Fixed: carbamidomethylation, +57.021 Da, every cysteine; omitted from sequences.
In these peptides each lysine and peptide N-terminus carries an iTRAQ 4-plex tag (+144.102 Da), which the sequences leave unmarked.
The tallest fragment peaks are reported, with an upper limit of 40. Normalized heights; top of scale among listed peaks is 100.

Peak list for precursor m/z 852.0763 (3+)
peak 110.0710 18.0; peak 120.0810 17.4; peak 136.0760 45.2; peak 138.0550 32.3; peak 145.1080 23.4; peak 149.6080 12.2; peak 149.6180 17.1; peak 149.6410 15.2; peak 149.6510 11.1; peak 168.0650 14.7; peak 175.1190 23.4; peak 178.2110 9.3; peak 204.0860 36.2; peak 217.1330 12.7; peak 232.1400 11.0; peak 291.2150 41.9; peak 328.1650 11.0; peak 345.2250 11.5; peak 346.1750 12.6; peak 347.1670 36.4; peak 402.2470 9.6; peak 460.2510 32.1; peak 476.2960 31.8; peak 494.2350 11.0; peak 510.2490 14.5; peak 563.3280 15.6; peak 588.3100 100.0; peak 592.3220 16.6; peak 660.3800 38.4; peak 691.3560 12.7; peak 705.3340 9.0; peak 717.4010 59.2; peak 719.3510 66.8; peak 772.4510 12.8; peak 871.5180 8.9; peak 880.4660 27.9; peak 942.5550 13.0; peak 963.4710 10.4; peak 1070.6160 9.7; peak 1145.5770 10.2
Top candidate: SDIQMPFTCSVTYYGPSGQK
Probability correct: 99%
Formula: C107[13C]6H172N26[15N]2O35S2; Theoretical neutral mass: 2553.2123 Da; Backbone bonds with an ion: 12 of 19; Organism: Mus musculus; Precursor neutral mass: 2553.207 Da; Residues the ladder does not order: P6-F7, T8-Y13, G18-Q19
Peak identities: 588.3100 b4 | 719.3510 b5 | 717.4010 y6 | 136.0760 immonium Y | 291.2150 y1 | 660.3800 y5 | 347.1670 b2 | 460.2510 b3 | 476.2960 y3 | 880.4660 y7 | 145.1080 intact tag | 120.0810 immonium F | 563.3280 y4 | 691.3560 a5 | 346.1750 PFT internal | 232.1400 b1 | 328.1650 PFT-H2O internal | 963.4710 b7 | 402.2470 y2-NH3

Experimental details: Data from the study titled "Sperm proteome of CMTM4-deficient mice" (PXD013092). Source species: Mus musculus. Sample conditions: material: sperm; itraq mix: Cmtm4 knockout and wild type. Proteins were digested with trypsin. Acquisition was done on Q Exactive.